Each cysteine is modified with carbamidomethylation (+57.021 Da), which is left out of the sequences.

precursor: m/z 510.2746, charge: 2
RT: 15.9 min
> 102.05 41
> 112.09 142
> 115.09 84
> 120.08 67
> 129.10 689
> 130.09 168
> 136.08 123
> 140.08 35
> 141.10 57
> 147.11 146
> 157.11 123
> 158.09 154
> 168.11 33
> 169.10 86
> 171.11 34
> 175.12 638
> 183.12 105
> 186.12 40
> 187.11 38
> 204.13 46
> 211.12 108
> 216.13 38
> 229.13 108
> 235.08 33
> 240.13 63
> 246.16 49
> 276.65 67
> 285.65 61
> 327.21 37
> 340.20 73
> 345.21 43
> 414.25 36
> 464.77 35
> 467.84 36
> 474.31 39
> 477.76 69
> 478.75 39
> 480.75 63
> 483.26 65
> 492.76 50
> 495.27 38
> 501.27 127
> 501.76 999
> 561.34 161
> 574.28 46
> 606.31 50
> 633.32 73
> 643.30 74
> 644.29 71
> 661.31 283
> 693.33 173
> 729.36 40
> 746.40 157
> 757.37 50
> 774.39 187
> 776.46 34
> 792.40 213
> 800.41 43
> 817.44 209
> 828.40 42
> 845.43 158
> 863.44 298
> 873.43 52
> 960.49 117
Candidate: RAVSCSLAR - 99%
Mods: only the fixed ones | Elemental formula: C40H74N16O13S | Error: +0.4 ppm | Explained intensity: 62% | Neutral mass: 1018.535 Da
Fragment ions:
R-NH3 immonium: 112.09
y1-H2O+: 157.11
y1-NH3+: 158.09
VS-H2O internal: 169.10
AV internal: 171.11
y1+: 175.12
VS internal: 187.11
b2-NH3+: 211.12
y2-NH3+: 229.13
y2+: 246.16
b3+: 327.21
b4+: 414.25
precursor-H2O++: 501.27
precursor-NH3++: 501.76
b5+: 574.28
y5+: 606.31
a6+: 633.32
b6-H2O+: 643.30
b6-NH3+: 644.29
b6+: 661.31
y6+: 693.33
a7+: 746.40
b7-NH3+: 757.37
b7+: 774.39
y7+: 792.40
a8+: 817.44
b8-NH3+: 828.40
b8+: 845.43
y8+: 863.44

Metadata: Sample conditions: run type: standard. MS/MS fragmentation: HCD. The peptides are synthetic standards.